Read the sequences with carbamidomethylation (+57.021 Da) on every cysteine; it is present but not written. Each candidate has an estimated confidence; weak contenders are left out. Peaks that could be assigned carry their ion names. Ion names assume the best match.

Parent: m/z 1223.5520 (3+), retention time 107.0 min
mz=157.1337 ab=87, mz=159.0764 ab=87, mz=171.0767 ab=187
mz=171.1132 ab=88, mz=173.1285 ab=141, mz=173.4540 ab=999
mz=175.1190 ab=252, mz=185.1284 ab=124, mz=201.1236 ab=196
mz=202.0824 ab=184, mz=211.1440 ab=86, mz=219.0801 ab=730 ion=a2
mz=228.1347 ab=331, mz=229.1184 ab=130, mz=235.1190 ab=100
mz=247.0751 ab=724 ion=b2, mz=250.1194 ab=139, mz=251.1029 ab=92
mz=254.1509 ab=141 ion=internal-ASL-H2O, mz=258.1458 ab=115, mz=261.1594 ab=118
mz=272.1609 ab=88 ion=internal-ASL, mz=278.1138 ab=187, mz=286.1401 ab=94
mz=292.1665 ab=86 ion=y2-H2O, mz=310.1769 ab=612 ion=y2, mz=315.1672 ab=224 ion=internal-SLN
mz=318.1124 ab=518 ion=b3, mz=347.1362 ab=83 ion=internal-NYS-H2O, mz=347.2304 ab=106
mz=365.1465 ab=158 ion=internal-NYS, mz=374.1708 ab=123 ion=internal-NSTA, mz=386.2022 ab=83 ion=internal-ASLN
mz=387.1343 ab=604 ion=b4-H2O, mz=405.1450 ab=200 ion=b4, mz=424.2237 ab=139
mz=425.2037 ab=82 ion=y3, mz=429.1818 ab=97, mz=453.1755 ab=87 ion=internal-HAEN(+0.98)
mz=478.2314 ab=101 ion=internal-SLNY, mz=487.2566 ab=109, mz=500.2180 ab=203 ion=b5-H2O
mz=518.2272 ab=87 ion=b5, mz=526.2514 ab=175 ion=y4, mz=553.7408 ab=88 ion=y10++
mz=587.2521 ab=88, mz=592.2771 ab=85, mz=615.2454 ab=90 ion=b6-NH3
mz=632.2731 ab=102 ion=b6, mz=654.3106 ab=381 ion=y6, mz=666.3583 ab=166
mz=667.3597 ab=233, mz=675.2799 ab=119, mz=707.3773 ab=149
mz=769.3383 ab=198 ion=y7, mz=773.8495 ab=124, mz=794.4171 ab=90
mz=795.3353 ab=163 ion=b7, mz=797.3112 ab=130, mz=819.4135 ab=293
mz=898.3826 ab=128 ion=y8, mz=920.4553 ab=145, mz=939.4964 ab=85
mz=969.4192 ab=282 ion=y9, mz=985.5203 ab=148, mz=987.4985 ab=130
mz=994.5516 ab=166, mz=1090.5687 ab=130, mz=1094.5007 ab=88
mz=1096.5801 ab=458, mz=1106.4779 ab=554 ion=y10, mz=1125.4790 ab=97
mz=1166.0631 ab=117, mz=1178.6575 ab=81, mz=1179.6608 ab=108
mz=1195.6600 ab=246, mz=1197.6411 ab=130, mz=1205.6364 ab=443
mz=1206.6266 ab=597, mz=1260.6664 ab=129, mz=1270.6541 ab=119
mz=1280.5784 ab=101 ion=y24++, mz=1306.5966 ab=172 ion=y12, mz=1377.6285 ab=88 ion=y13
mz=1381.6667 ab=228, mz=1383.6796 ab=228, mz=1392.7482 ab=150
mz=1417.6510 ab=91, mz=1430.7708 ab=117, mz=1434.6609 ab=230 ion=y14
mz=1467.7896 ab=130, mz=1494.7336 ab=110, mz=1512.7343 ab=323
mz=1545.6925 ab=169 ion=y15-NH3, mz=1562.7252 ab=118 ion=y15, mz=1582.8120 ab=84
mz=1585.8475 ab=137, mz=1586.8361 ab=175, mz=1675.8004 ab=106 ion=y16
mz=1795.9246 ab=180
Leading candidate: DMASLNYSNLNSTAFNSYLQGATVHAEN(+0.98)GATDYK
Confidence: 99%
Modified residues: deamidation on N28
Molecular formula: C157H234N42O58S
Mass error: -0.8 ppm
Matched intensity: 42%
Backbone bonds with an ion: 20 of 33
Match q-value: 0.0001
Source protein: Autotransporter beta-domain protein (HMPREF0397_0697, D5RBW2)
Protein positions: 965-998
Organism: Fusobacterium nucleatum
Neutral mass: 3667.634 Da

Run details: Organism of origin: Fusobacterium nucleatum subsp. nucleatum ATCC 23726. Conditions of this sample: strain: ATCC 23726; material: cells; genome: NZ_CP028109.1. Digestion of the proteins employed trypsin. Peptides were fragmented with HCD and the spectra were recorded on Orbitrap Fusion.